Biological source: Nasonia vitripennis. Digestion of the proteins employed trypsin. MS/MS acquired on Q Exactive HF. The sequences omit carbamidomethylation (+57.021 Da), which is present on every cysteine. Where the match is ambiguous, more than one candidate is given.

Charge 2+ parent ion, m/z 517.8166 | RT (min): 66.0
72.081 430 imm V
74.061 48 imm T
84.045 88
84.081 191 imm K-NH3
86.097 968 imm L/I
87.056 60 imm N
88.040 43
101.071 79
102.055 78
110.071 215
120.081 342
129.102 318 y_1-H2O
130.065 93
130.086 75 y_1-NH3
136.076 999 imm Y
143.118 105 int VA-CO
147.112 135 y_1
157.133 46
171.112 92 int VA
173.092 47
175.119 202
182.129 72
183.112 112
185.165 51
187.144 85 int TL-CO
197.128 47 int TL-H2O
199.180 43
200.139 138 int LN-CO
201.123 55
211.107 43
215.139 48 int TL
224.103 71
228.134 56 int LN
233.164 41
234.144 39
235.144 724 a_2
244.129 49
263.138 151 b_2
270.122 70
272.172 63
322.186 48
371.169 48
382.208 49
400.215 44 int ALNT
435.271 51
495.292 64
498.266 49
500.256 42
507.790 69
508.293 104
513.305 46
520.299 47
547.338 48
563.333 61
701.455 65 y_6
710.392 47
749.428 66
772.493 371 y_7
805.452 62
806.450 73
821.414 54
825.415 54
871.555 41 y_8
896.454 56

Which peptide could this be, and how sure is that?
YVALNTLLK
Assignment confidence: near certain

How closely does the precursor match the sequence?
By calculation the m/z is 517.8159, which means an error of +1.4 ppm.

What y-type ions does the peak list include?
y1, y6, y7 and y8.

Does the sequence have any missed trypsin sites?
No site was missed.